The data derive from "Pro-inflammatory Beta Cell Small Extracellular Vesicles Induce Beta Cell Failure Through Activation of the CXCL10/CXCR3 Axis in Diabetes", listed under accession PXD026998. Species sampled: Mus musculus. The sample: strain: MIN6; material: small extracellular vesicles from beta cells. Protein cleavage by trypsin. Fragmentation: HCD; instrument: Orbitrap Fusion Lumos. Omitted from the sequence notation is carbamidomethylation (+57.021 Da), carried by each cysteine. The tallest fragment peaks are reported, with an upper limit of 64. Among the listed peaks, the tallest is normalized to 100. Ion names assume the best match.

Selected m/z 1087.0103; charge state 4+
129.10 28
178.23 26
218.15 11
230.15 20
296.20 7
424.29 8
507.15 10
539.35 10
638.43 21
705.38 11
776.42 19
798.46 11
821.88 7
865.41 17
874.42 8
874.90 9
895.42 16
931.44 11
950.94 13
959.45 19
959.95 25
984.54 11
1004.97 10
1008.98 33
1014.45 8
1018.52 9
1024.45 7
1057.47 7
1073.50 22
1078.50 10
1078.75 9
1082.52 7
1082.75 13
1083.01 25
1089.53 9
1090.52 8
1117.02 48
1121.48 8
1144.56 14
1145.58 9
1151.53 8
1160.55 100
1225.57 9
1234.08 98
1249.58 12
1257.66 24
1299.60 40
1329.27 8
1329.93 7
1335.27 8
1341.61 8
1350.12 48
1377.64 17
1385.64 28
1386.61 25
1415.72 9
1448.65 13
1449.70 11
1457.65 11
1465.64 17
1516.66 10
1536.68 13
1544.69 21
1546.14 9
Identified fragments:
* 218.15 = y2
* 705.38 = y7
* 776.42 = y8
* 1018.52 = y10
* 1089.53 = y11
* 1249.58 = y12
* 1377.64 = y14
* 1448.65 = y15
* 821.88 = y17++
* 895.42 = y18++
* 959.45 = y19++
* 1008.98 = y20++
* 1073.50 = y21++
* 1117.02 = y22++
* 1160.55 = y23++
* 1234.08 = y24++
* 1299.60 = y25++
* 1350.12 = y26++
* 1385.64 = y27++
* 1465.64 = y28++
* 1544.69 = y30++
* 539.35 = b5
* 638.43 = b6
* 798.46 = b7
* 984.54 = b8
* 1144.56 = b9
* 1257.66 = b10
* 1415.72 = b12
* 874.42 = b15++
* 129.10 = y1-H2O
* 950.94 = y19-NH3++
* 1151.53 = y23-H2O++
* 1225.57 = y24-NH3++
* 1341.61 = y26-NH3++
* 865.41 = b15-H2O++
* 931.44 = b16-NH3++
* 1004.97 = b17-NH3++
* 1082.52 = p-H2O++++
* 1082.75 = p-NH3++++
* 230.15 = internal TK
* 296.20 = internal PVV
* 424.29 = internal KPVV
* 507.15 = internal CWC
* 1083.01 = p-NH3++++ iso1
Rank 1: LTKPVVCWCIGTCATMFSSEVQFGHAGACANQASETAVAK [99%]
Modifications: only the fixed ones
Share of listed intensity explained: 80%
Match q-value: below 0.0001
Precursor neutral mass: 4344.012 Da
Residues whose order the peaks leave open: L1-V5, G11-T12, G24-H25, G27-A28, N31-Q32, S34-V38, A39-K40